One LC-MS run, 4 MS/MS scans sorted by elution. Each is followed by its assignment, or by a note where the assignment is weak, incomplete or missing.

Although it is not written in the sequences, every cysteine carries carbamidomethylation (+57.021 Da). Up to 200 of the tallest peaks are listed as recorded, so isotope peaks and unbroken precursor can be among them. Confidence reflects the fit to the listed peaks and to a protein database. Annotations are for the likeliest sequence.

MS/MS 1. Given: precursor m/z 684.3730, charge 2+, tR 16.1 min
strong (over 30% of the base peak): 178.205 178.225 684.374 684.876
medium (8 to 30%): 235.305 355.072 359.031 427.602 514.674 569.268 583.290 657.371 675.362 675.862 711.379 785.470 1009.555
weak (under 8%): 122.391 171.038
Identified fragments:
y5: 657.371
y6: 785.470
y8: 1009.555
b5: 583.290
b6: 711.379
precursor-H2O 2+: 675.362
precursor 2+: 684.374
precursor-H2O 2+ 13C: 675.862
precursor 2+ 13C: 684.876
Likeliest peptide: KTESHKPGK[GG]NK 0.70; or KTESHKPGKNK[GG] 0.20
From protein: Histone H2A type 2-B (H2AC21, Q8IUE6)
Organism: Homo sapiens

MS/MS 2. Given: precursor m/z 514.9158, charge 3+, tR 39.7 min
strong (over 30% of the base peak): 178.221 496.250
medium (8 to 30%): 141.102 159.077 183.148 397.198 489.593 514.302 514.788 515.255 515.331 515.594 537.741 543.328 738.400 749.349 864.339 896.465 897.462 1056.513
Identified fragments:
y4: 496.250
y5: 738.400
y7: 896.465
b2: 159.077
y7 13C: 897.462
Likeliest peptide: TGTINCGTK[GG]SSFR 0.90
Modifications: a diglycine remnant of ubiquitin on K9
From protein: E3 SUMO-protein ligase ZNF451 (ZNF451, Q9Y4E5)
Organism: Homo sapiens

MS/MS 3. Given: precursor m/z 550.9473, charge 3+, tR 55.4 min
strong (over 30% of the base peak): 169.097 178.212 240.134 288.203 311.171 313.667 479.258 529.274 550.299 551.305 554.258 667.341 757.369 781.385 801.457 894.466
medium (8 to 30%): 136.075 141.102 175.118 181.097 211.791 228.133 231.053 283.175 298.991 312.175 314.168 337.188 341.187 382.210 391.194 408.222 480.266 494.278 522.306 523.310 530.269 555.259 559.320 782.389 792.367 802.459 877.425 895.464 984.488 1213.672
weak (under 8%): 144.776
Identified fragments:
y1: 175.118
y3: 391.194
y4: 554.258
y5: 667.341
y6: 781.385
y7: 894.466
b4: 529.274
b5 2+: 313.667
b6: 757.369
b8: 984.488
int(IN): 228.133
imm Y: 136.075
b5 2+ 13C: 314.168
y4 13C: 555.259
y6 13C: 782.389
y7 13C: 895.464
Likeliest peptide: K[GG]TGQPMINLYTDR 0.99
Modifications: a diglycine remnant of ubiquitin on K1
From protein: RNA-binding protein FUS (FUS, P35637)
Organism: Homo sapiens

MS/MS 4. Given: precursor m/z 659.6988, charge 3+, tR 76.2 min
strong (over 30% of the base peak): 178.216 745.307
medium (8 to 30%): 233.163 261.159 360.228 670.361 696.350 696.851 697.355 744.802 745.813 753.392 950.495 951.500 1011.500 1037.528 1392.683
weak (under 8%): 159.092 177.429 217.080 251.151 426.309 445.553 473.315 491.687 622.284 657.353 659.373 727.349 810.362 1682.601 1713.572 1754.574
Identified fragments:
y7: 950.495
y8: 1037.528
y11 2+: 696.350
b2: 261.159
b3: 360.228
b4: 473.315
a2: 233.163
y11 2+ 13C: 696.851
y11 2+ 13C2: 697.355
y7 13C: 951.500
Likeliest peptide: LFVLLPEQSPVSYSK[GG]R 0.90
Modifications: a diglycine remnant of ubiquitin on K15
From protein: Ubiquitin carboxyl-terminal hydrolase 47 (USP47, Q96K76)
Organism: Homo sapiens

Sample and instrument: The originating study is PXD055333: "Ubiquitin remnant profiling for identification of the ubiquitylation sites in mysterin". organism=Homo sapiens. Sample details: strain: HEK293T; material: cells; genotype: mysterin RING finger mutant (H4014N) overexpression; extract: K-ε-GG ubiquitin remnant peptide enrichment. Peptides were generated by digestion with trypsin. The measurements used Orbitrap Fusion Lumos as the mass spectrometer and HCD for fragmentation.